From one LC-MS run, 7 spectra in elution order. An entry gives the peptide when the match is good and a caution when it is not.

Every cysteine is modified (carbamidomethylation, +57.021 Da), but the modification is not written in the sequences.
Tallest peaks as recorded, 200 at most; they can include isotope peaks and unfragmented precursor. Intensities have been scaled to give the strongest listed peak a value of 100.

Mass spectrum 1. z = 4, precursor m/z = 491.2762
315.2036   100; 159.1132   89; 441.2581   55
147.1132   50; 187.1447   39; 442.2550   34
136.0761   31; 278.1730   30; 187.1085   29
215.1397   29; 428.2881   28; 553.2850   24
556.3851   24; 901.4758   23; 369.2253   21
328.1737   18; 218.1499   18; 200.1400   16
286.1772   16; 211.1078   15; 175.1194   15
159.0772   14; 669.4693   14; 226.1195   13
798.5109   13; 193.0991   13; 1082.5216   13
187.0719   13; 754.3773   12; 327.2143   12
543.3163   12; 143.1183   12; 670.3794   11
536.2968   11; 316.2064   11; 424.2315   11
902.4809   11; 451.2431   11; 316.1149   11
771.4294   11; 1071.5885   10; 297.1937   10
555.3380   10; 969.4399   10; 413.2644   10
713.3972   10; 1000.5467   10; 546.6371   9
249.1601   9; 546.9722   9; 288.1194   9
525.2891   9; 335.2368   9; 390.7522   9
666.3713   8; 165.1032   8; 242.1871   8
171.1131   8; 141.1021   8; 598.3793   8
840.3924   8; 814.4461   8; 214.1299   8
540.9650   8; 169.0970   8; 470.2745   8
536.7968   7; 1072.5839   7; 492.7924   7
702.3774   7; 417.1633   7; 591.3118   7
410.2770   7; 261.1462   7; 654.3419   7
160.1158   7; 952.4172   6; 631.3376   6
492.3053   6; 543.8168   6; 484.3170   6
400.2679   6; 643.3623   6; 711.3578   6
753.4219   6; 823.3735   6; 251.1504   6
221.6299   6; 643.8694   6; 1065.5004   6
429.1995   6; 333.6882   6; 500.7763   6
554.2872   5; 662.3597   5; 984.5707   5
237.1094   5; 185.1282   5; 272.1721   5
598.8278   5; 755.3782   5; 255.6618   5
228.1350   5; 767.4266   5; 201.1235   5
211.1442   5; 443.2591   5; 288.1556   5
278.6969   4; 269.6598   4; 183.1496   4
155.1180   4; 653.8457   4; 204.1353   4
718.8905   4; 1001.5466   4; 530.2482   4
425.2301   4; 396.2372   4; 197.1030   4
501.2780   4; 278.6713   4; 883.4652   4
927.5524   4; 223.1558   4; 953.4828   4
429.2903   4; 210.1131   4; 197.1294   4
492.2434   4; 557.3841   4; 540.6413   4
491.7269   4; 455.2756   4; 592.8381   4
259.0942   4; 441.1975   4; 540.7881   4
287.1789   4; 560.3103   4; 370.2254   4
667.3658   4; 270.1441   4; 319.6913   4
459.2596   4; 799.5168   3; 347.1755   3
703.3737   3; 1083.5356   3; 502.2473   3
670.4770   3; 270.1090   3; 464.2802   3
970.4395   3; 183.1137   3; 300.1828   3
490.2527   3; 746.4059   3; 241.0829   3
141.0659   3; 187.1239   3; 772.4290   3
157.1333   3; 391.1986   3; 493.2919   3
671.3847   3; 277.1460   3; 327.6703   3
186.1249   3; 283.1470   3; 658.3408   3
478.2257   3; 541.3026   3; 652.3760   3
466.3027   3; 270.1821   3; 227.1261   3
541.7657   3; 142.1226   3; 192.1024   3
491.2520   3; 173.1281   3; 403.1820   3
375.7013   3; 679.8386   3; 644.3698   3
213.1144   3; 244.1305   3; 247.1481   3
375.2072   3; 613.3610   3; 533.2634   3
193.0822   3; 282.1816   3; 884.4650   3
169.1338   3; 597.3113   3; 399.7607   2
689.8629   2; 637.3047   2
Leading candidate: no peptide assigned
Precursor neutral mass: 1961.076 Da

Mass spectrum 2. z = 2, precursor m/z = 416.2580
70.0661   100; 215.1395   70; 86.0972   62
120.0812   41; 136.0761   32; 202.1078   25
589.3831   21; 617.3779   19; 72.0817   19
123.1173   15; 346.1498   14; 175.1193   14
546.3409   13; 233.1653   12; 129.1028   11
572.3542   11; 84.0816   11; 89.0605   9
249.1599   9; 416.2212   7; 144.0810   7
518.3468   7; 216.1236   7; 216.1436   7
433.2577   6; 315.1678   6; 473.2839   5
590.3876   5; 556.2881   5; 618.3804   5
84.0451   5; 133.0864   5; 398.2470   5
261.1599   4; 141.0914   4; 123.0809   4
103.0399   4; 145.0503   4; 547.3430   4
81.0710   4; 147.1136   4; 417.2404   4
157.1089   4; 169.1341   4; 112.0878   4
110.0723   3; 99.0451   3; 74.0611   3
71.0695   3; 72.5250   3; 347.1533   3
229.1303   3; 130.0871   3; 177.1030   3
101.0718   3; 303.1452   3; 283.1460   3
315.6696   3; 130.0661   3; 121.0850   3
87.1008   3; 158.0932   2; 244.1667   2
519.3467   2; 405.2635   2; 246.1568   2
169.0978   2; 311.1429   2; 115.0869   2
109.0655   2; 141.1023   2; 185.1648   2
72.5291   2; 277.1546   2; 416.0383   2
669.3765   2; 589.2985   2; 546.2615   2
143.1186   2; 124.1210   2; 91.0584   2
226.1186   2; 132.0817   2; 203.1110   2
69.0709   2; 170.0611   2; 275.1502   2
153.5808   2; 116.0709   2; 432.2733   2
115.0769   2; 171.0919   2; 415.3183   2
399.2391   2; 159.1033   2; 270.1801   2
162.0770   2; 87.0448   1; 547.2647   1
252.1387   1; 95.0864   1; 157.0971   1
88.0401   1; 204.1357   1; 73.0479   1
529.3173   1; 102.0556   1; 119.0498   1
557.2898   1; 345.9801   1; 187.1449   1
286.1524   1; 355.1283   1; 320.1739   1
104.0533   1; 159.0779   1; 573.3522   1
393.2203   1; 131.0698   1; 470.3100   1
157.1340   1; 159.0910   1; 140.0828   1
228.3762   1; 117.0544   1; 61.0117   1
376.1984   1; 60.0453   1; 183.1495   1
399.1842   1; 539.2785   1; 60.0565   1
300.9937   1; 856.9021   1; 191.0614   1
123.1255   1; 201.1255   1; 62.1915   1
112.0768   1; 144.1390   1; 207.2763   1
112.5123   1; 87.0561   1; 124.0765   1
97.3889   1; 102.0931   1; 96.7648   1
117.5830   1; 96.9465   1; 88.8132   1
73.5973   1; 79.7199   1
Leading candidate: not identified
Precursor neutral mass: 830.501 Da

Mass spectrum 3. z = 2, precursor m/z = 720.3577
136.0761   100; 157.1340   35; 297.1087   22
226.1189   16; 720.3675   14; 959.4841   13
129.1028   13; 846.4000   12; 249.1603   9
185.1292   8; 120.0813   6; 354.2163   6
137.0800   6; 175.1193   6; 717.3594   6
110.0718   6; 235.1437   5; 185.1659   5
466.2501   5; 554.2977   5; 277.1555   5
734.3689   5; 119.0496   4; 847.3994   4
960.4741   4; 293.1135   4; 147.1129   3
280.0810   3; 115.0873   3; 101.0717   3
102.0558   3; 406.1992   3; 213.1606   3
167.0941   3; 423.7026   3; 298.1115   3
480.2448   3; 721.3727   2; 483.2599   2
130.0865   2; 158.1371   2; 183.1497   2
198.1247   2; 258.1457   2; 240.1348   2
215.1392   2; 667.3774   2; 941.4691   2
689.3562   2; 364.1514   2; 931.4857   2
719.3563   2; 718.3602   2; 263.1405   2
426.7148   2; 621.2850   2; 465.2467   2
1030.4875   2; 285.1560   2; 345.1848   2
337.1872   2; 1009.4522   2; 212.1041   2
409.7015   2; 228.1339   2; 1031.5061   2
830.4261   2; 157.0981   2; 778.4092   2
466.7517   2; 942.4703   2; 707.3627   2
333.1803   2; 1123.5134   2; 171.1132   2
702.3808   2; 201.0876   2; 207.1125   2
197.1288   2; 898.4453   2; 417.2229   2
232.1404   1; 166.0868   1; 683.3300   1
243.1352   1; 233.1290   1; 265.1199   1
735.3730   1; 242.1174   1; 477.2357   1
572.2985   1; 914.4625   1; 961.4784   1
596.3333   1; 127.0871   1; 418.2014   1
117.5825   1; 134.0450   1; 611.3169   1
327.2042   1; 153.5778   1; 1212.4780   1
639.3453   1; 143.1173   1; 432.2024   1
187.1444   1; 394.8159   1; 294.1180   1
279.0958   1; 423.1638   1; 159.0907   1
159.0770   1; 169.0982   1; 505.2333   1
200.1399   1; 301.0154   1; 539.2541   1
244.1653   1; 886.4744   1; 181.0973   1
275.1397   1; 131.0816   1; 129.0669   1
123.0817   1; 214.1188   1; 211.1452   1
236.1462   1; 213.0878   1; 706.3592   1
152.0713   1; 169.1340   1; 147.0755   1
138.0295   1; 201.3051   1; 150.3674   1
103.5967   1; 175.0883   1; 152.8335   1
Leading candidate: no peptide assigned
Precursor neutral mass: 1438.701 Da

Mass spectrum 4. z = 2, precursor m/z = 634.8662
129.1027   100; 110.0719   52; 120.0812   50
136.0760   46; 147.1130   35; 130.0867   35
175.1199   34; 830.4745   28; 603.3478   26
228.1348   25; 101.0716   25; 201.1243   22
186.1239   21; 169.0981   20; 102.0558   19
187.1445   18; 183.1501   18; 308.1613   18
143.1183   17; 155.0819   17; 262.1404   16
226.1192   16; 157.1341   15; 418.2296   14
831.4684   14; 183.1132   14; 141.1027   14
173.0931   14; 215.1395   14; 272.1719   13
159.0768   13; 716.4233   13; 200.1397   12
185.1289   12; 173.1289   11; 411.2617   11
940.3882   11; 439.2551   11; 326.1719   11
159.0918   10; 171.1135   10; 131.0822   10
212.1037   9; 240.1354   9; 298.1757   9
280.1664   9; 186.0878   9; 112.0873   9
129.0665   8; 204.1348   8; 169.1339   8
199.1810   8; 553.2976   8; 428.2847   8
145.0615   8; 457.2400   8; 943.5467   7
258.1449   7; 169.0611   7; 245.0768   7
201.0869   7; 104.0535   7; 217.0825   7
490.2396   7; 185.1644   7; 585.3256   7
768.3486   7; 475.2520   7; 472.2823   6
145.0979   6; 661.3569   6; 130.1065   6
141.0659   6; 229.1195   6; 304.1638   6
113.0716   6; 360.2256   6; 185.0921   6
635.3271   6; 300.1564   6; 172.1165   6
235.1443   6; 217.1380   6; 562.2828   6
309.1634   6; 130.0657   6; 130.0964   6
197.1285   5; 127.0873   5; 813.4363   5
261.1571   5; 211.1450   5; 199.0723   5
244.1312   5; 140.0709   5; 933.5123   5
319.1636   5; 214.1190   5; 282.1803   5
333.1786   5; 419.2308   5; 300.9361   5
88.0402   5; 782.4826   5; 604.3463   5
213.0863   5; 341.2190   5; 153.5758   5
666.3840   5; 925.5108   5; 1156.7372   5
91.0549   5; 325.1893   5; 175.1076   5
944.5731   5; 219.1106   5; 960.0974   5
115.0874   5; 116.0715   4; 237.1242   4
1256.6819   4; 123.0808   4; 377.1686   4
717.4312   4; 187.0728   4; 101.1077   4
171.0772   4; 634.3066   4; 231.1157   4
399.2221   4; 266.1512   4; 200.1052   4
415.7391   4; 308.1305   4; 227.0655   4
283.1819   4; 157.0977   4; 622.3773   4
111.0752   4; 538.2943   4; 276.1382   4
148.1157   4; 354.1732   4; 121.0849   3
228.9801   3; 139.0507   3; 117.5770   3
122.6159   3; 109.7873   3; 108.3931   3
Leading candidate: unknown
Precursor neutral mass: 1267.718 Da

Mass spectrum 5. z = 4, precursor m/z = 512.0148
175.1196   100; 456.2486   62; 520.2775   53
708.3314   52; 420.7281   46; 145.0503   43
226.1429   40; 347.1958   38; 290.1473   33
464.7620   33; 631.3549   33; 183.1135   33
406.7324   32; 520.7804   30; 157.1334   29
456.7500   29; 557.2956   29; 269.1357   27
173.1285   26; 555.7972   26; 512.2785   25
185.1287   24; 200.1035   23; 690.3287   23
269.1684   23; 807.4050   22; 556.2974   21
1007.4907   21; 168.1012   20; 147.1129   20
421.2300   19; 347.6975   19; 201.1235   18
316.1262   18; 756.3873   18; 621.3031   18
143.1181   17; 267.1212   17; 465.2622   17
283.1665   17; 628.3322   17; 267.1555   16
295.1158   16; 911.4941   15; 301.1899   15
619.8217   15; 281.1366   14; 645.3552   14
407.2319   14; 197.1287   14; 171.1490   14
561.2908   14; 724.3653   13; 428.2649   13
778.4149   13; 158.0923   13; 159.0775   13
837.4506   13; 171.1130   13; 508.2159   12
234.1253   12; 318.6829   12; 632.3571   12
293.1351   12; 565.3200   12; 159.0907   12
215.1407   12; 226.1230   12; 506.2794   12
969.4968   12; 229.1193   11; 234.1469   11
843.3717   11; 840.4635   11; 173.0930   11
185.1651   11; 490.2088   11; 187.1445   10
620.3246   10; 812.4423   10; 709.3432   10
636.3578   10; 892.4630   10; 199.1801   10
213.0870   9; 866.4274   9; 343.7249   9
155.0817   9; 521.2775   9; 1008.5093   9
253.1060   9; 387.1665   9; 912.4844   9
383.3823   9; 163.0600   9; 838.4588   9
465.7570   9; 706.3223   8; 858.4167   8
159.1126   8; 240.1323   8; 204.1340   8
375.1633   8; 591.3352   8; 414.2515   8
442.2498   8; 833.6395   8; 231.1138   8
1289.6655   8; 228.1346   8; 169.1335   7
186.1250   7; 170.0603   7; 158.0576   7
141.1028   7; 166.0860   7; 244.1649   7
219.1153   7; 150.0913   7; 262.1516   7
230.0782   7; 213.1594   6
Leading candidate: none found
Precursor neutral mass: 2044.030 Da

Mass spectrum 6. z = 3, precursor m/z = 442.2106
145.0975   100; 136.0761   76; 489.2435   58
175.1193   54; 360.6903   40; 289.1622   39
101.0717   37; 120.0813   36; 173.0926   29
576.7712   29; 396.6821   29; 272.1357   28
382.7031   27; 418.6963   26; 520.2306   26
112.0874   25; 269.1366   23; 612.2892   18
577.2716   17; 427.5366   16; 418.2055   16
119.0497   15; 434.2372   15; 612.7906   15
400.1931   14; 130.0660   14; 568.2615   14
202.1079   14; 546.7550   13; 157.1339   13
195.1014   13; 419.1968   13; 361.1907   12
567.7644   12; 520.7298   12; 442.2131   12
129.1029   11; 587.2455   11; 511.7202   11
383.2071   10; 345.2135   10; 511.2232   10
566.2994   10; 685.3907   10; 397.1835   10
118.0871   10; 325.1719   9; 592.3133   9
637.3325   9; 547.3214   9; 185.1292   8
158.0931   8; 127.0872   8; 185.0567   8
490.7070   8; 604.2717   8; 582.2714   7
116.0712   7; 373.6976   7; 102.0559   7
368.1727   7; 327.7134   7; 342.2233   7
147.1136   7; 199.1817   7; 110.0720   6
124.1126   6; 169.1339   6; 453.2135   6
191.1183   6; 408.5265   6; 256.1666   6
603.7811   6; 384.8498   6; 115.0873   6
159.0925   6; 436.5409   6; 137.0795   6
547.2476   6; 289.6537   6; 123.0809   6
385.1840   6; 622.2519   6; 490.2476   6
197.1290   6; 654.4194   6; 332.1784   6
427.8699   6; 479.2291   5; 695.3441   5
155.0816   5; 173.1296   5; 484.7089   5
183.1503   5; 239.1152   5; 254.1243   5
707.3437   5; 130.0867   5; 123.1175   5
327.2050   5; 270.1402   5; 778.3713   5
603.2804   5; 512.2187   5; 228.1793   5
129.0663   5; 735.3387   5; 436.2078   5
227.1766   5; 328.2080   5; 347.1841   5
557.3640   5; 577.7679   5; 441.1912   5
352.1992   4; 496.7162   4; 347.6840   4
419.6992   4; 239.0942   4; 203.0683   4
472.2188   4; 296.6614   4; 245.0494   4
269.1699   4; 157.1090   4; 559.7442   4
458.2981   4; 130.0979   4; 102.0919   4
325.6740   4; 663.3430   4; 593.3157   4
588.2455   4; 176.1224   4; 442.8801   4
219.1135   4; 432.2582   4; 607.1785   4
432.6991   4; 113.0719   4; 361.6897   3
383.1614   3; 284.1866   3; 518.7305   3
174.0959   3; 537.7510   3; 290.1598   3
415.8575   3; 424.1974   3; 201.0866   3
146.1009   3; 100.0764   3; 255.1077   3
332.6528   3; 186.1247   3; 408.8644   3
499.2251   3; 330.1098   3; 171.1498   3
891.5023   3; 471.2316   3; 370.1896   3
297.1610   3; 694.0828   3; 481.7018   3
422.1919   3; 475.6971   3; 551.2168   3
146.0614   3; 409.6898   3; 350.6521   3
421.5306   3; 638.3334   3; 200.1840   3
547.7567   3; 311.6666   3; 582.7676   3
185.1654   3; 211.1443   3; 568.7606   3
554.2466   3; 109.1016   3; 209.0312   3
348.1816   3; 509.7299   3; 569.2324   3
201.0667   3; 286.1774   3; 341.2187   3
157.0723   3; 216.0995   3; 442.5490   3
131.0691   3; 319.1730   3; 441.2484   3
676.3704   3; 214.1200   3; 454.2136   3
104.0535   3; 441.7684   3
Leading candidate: no peptide assigned
Precursor neutral mass: 1323.610 Da

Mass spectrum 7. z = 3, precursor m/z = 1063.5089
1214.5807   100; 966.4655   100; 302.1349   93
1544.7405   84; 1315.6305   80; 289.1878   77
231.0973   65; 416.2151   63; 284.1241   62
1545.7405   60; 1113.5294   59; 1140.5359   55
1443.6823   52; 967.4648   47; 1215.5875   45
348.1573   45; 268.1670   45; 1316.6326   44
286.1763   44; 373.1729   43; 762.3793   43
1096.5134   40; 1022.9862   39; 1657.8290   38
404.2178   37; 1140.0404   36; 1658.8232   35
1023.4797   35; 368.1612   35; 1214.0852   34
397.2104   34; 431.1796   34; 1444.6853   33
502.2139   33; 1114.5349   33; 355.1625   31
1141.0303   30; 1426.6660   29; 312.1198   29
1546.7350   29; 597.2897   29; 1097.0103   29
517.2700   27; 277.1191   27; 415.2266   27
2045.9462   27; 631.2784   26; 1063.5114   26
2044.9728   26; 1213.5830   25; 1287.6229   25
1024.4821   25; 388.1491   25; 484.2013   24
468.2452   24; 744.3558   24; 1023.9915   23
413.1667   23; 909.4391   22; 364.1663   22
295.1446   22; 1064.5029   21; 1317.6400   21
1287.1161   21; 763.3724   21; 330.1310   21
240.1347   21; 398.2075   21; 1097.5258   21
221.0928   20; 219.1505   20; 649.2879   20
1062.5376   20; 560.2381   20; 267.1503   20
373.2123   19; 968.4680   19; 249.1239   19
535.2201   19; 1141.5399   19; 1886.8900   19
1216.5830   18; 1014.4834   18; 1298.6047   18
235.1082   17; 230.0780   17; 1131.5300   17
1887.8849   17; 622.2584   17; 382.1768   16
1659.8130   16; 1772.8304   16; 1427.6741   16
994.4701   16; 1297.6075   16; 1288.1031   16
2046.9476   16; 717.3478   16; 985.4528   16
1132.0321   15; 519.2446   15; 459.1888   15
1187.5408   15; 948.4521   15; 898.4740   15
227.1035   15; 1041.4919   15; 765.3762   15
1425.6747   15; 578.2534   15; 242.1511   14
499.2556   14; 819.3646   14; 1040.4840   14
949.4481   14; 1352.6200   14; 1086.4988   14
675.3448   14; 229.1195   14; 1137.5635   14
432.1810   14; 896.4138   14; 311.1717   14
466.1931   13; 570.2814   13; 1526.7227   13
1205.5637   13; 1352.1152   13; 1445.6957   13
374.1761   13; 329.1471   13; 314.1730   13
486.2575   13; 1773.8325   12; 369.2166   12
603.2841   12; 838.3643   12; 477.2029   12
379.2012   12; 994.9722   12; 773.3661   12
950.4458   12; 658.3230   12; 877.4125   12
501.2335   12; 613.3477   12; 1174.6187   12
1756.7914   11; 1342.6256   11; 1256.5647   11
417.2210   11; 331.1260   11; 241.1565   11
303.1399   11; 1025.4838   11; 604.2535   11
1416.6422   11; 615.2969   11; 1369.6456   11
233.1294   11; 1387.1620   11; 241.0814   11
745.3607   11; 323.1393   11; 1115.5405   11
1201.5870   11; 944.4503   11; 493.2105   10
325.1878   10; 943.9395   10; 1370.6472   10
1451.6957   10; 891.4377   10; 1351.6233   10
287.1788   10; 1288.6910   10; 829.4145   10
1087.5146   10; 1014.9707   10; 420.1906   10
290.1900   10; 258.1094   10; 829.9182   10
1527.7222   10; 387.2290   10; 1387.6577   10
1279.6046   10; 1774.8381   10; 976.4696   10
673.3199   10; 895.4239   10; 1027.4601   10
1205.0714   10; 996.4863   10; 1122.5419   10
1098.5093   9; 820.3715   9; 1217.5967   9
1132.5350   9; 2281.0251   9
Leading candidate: no confident match
Precursor neutral mass: 3187.505 Da

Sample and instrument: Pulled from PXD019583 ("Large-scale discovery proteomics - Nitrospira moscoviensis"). The origin of the sample is Nitrospira moscoviensis. Experimental condition: strain: M-1; genome: NZ_CP011801.1; material: cells; medium: NOB mineral salts medium with nitrite; setting: membrane bioreactor, steady state; extract: membrane protein fraction (DDM solubilised). Enzyme used for proteolysis: trypsin. Instrument = Q Exactive.